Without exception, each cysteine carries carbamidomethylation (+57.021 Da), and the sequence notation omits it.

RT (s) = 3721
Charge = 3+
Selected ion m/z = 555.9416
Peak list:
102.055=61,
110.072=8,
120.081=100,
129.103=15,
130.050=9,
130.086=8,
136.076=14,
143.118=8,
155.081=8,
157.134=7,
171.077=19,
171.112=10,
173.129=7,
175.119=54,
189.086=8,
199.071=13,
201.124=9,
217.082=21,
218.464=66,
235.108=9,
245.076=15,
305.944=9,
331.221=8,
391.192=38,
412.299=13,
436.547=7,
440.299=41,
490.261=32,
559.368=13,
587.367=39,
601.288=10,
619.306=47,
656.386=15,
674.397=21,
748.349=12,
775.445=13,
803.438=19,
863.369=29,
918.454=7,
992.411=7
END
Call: RIGIFSEN[Deamidated]EEVTDR (0.99)
Mass error: +1.4 ppm | Cleavages seen: 9 of 13 | Neutral mass: 1664.803 Da | Order taken from the database: R1-I4, T12-D13
Assignments:
102.055 → imm. E
120.081 → imm. F
143.118 → internal IG-CO
171.112 → internal IG
173.129 → internal VT-CO
175.119 → y(1)+
189.086 → internal SE-CO
199.071 → internal SE-H2O
201.124 → internal VT
217.082 → internal SE
235.108 → internal FS
245.076 → internal EN[Deamidated]
391.192 → y(3)+
412.299 → a(4)+
440.299 → b(4)+
490.261 → y(4)+
559.368 → a(5)+
587.367 → b(5)+
601.288 → y(5)-H2O+
619.306 → y(5)+
656.386 → b(6)-H2O+
674.397 → b(6)+
748.349 → y(6)+
775.445 → a(7)+
803.438 → b(7)+
863.369 → y(7)+
918.454 → b(8)+
992.411 → y(8)+

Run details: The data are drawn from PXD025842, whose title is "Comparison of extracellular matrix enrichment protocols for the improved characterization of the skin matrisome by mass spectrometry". The analysed material came from Mus musculus. enzyme=trypsin. Measurements were performed with Q Exactive HF as the instrument.